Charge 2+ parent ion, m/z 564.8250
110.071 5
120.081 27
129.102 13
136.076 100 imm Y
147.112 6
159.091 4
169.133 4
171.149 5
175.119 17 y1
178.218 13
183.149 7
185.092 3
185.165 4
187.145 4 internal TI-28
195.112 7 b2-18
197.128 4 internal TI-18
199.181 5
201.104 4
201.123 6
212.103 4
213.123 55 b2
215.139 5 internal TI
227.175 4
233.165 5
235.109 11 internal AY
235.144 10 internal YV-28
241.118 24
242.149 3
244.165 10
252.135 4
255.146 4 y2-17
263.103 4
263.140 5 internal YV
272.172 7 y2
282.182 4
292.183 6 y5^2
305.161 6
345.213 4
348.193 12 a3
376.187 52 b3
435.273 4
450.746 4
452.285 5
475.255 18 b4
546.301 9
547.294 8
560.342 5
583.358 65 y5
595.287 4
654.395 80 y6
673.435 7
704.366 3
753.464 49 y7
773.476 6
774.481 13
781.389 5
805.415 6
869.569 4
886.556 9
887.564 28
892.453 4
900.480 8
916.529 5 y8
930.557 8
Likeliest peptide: (fo)-LAYVAPTIPR (85%)
Modified residues: formylation on the N-terminus
Formula: C53H85N13O14
Calculated monoisotopic mass: 1127.6339 Da
Precursor error: +1.4 ppm
Share of listed intensity explained: 62%
Bond coverage: 6 of 9
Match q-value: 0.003
Order not shown by the fragments: L1-A2, P6-I8

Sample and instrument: Material from Homo sapiens was analysed. Recorded for this sample: strain: HEK-293T; material: cells; genotype: Flag empty vector; treatment: anti-Flag immunoprecipitation; time: 48 h after transfection; extract: Flag M2-agarose pull-down, SDS-PAGE. Digested with trypsin. Acquisition details: instrument Orbitrap Fusion Lumos, fragmentation HCD.